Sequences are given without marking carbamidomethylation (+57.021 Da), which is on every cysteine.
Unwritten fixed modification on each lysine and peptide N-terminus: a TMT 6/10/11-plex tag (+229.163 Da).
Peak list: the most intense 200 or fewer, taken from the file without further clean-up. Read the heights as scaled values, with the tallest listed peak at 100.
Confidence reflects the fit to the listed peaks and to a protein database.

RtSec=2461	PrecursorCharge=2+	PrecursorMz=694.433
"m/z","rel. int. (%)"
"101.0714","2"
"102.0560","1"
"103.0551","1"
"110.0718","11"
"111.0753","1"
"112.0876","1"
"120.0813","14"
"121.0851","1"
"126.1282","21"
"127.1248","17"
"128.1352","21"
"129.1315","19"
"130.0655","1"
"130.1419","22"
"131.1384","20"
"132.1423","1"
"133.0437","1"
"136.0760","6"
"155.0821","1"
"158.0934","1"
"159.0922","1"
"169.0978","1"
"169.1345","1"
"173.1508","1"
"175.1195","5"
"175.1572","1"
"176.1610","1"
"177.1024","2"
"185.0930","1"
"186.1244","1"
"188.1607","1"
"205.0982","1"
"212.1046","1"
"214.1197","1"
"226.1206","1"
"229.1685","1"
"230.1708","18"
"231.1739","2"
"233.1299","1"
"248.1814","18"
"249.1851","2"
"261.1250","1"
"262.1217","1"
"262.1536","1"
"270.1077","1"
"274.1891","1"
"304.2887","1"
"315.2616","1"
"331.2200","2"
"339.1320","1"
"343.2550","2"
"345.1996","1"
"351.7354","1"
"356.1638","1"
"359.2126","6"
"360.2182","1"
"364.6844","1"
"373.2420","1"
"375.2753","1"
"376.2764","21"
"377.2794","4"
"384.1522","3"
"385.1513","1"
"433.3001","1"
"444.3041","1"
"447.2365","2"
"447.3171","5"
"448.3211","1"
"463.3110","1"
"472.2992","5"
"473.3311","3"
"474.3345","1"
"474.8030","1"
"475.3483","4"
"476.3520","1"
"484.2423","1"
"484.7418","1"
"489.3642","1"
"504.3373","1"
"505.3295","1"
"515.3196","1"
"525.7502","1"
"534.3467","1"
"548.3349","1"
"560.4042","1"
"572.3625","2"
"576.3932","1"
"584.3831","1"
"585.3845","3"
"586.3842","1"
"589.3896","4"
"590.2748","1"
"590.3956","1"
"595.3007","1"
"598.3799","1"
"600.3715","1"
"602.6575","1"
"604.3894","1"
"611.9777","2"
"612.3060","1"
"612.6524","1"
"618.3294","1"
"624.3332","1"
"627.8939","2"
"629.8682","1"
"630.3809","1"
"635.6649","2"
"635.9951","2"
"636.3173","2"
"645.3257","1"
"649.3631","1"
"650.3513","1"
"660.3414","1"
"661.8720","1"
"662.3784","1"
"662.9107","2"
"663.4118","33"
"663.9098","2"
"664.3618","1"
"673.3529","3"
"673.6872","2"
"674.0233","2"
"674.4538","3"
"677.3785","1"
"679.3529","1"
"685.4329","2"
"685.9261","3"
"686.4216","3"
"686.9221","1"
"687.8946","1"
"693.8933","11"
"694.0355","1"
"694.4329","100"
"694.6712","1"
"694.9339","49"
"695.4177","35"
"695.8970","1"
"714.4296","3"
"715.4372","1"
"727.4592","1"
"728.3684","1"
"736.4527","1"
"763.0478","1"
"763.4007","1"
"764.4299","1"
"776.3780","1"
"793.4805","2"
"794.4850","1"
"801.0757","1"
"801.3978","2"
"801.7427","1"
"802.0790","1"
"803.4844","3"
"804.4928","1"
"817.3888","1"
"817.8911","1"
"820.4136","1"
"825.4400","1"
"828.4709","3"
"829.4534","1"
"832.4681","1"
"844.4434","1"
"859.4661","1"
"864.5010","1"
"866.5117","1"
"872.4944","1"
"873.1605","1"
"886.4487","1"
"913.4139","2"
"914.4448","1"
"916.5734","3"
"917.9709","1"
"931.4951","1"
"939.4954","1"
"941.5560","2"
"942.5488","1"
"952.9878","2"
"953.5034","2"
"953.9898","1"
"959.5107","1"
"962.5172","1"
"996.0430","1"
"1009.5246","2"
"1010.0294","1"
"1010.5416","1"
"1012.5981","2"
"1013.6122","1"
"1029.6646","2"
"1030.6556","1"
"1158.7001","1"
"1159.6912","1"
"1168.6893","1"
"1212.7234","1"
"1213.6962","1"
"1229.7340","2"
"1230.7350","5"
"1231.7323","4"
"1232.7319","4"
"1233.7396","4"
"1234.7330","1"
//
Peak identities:
102.06  imm. E
126.13  reporter ion
127.12  reporter ion
128.14  reporter ion
129.13  reporter ion
130.14  reporter ion
131.14  reporter ion
132.14  reporter ion isotope
230.17  whole tag
231.17  whole tag isotope
331.22  a1+
359.21  b1+
360.22  b1+ isotope
376.28  y1+
377.28  y1+ isotope
444.30  a2+
447.32  y2+
448.32  y2+ isotope
472.30  b2+
515.32  y7++
560.40  y3+
585.38  b3+
586.38  b3+ isotope
674.45  y4+
685.43  precursor-H2O++
685.93  precursor-NH3++
686.42  precursor-NH3++ isotope
686.92  precursor-NH3++ 2nd isotope
694.43  precursor++
694.93  precursor++ isotope
714.43  b4+
715.44  b4+ isotope
803.48  y5+
804.49  y5+ isotope
828.47  b5+
916.57  y6+
941.56  b6+
1012.60  b7+
1029.66  y7+
Top candidate: EIIENLAK
Probability: 65%
Other possibilities: ELLENLAK (confidence 35%)
The I/L forms fit the peaks equally well.
Precursor neutral mass: 1386.851 Da

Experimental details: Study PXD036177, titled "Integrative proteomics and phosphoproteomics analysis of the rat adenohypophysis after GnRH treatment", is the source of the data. Source species: Rattus norvegicus. The digestion used trypsin. Fragmentation was carried out by HCD, with Q Exactive HF as the instrument.